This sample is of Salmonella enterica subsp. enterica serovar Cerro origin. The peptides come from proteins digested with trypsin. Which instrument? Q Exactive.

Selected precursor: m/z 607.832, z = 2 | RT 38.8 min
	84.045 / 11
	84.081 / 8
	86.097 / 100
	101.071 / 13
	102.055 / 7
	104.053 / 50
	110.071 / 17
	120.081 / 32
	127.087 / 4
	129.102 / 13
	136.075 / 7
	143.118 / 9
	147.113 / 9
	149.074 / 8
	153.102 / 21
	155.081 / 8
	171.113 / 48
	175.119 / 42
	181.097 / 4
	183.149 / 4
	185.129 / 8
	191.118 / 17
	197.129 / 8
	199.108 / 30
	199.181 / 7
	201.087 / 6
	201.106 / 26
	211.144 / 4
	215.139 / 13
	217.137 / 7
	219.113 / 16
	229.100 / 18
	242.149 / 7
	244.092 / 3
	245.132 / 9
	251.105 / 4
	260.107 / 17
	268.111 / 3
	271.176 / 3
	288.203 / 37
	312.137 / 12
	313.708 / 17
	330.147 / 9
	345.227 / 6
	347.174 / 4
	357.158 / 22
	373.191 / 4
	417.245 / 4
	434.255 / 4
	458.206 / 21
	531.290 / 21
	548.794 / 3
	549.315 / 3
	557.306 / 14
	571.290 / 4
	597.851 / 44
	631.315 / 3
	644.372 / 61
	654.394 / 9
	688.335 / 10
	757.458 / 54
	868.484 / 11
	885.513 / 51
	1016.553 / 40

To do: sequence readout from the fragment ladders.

Neutral precursor mass: 1213.649 Da, from m/z 607.832 at charge 2+.

In the y series, reading runs from the C-terminus and begins at water plus a proton (19.018):
y1 175.119: +156.101 = R
y2 288.203: +113.084 = L/I
y3 417.245: +129.042 = E
y4 531.290: +114.045 = N
y5 644.372: +113.082 = L/I
y6 757.458: +113.086 = L/I
y7 885.513: +128.055 = Q
y8 1016.553: +131.040 = M
MH+ exceeds the last y ion by 198.10, corresponding to a gap, perhaps P + T

The b-ion series, read from the N-terminus, with a start of 1.007 (one proton):
b2 199.108: +198.101 = a gap, perhaps P + T
b3 330.147: +131.039 = M
b4 458.206: +128.059 = Q
b5 571.290: +113.084 = L/I

That gives {198.101}MQLLNELR; these steps do not settle the rest. Leu and Ile weigh the same, so both are written L.

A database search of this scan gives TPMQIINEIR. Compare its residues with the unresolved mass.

TP accounts for the 198.101 gap (calc. 198.100).
Whole peptide: calculated 1213.649 Da, measured 1213.649.

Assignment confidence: 0.99
Assignments:
* 84.045 = immonium E-H2O
* 86.097 = immonium L/I
* 101.071 = immonium Q
* 102.055 = immonium E
* 104.053 = immonium M
* 171.113 = a2
* 175.119 = y1
* 181.097 = b2-H2O
* 199.108 = b2
* 201.106 = int(PM-CO)
* 229.100 = int(PM)
* 242.149 = int(QI)
* 244.092 = int(NE)
* 260.107 = int(MQ)
* 271.176 = y2-NH3
* 288.203 = y2
* 312.137 = b3-H2O
* 330.147 = b3
* 357.158 = int(PMQ)
* 373.191 = int(MQI)
* 417.245 = y3
* 434.255 = y7-H2O++
* 458.206 = b4
* 531.290 = y4
* 548.794 = y9-NH3++
* 557.306 = y9++
* 571.290 = b5
* 644.372 = y5
* 757.458 = y6
* 868.484 = y7-NH3
* 885.513 = y7
* 1016.553 = y8